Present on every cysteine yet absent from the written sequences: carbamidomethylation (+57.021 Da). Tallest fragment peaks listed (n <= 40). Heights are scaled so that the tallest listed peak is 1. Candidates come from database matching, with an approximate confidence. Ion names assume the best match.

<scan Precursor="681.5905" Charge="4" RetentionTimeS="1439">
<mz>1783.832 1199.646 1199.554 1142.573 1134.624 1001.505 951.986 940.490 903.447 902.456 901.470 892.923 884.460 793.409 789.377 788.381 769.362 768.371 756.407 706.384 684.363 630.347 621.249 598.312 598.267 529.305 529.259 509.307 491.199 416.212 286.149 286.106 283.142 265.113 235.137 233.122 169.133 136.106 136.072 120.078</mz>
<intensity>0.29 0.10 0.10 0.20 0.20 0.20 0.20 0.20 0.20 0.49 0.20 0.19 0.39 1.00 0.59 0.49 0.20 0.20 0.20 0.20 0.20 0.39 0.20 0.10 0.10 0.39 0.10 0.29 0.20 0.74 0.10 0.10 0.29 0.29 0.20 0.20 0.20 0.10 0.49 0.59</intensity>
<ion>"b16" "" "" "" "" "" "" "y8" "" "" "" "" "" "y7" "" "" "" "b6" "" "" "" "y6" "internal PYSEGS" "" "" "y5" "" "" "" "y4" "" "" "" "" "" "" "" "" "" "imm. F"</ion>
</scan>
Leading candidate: GYYRLDKPYSEGSPAVFYTIPDGK, probability 0.90
PTMs: none
Molecular formula: C127H183N29O38
Theoretical neutral mass: 2722.3279 Da
Mass error: +1.8 ppm
Backbone bonds with an ion: 6 of 23
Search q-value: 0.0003
Observed mass: 2722.333 Da
Residues the ladder does not order: G1-D6, K7-V16, P21-K24

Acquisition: Cells lysed, protein cleaned on 1D SDS-PAGE gel, trypsin digestion; nanoLC C18, 45 min gradient, TripleTOF 6600plus in SWATH mode, spectral library from gel slices. Experimental condition: organism: Schwanniomyces etchellsii; strain: CECT 11406; material: yeast cells. The digest was prepared with trypsin. Source instrument: TripleTOF 6600+.